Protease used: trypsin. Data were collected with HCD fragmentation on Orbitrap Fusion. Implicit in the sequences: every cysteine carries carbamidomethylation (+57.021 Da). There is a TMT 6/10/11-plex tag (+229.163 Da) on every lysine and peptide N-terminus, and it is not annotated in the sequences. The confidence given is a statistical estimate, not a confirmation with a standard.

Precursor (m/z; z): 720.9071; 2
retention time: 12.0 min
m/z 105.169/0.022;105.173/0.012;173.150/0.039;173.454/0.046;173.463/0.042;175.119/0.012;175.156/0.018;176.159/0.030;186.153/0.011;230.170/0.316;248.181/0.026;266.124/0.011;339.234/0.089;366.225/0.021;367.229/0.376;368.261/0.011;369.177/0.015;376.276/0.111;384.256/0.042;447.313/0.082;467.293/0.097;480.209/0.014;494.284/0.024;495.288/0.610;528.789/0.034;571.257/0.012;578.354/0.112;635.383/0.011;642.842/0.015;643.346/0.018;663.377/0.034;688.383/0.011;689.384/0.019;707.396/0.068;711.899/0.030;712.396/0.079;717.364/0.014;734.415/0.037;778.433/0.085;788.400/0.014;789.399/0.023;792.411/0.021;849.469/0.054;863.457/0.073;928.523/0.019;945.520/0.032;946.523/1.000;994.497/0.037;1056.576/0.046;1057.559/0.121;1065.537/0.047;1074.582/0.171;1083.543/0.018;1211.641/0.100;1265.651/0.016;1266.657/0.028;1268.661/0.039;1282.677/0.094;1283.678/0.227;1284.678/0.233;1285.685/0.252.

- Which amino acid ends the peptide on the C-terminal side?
  It is lysine (K).

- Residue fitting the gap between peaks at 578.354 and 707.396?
  Gap 129.042: glutamate (E), residue mass 129.043.

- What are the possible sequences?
  HQPAAEMAK, 99%

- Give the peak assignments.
  whole tag at 230.170, a(1)+ at 339.234, b(1)+ at 367.229, internal PAAE at 369.177, y(1)+ at 376.276, y(2)+ at 447.313, a(2)+ at 467.293, b(2)+ at 495.288, y(8)-H2O++ at 528.789, internal PAAEMA at 571.257, y(3)+ at 578.354, a(4)+ at 635.383, b(4)+ at 663.377, y(4)-H2O+ at 689.384, y(4)+ at 707.396, parent-H2O++ at 711.899, parent-NH3++ at 712.396, b(5)+ at 734.415, y(5)+ at 778.433, y(6)+ at 849.469, b(6)+ at 863.457, y(7)+ at 946.523, b(7)+ at 994.497, y(8)-H2O+ at 1056.576, y(8)-NH3+ at 1057.559, b(8)+ at 1065.537, y(8)+ at 1074.582

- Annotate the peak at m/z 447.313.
  For m/z 447.313, the assignment is y(2)+: the last 2 residues (AK), charge 1+.

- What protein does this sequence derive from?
  Protein SPMIP9 (SPMIP9, Q96LM6), residues 140 to 148.

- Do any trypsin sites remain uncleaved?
  No missed sites.

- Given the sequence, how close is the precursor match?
  Taking 720.9053 as the calculated m/z, the error equals +2.5 ppm.